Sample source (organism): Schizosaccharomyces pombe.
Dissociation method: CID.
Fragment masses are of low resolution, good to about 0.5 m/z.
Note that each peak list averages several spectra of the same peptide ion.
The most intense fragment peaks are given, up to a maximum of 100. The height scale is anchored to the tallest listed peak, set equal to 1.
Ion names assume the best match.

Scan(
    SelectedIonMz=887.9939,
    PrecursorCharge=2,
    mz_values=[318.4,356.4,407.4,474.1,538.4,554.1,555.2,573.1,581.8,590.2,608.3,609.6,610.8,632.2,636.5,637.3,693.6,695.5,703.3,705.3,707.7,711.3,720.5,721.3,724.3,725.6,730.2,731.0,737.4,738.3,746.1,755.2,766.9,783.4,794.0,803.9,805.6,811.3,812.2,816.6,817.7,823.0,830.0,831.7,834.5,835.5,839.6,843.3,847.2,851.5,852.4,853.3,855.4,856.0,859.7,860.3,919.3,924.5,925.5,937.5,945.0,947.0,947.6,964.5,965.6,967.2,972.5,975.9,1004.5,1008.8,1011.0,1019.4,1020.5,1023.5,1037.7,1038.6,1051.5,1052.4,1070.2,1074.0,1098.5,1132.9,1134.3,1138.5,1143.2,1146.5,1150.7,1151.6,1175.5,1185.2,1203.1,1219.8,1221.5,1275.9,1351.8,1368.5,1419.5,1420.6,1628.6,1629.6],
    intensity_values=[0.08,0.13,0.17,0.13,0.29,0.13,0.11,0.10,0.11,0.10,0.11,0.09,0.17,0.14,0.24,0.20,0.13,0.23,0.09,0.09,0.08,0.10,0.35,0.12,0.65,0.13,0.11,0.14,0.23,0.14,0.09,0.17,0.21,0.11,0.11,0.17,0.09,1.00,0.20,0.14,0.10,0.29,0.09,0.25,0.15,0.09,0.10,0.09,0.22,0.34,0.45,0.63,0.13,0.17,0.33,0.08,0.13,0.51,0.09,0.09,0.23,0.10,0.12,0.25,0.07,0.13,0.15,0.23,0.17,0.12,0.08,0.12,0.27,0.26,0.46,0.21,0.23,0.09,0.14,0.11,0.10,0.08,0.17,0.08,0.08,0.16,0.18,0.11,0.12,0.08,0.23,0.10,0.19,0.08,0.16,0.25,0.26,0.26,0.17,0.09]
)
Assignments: 538.4 = y4 | 554.1 = b6 | 608.3 = b7-NH3 | 724.3 = y6 | 811.3 = y7 | 812.2 = y7 isotope | 834.5 = b9-NH3 | 835.5 = b9-NH3 isotope | 851.5 = b9 | 859.7 = y16++ | 924.5 = y8 | 925.5 = y8 isotope | 964.5 = b10 | 965.6 = b10 isotope | 1020.5 = y9-NH3 | 1037.7 = y9 | 1038.6 = y9 isotope | 1051.5 = b11 | 1052.4 = b11 isotope | 1138.5 = b12 | 1150.7 = y10 | 1151.6 = y10 isotope | 1221.5 = y11 | 1368.5 = b14
Rank 1: GLANPTALLLSSVMM(+15.99)LK (0.75); else GLANPTALLLSSVM(+15.99)MLK (0.20)
The site of the modification is ambiguous.
Source protein: Isocitrate dehydrogenase [NAD] subunit 2, mitochondrial (idh2, Q9USP8)
Residues: 315-331
Taxon: Schizosaccharomyces pombe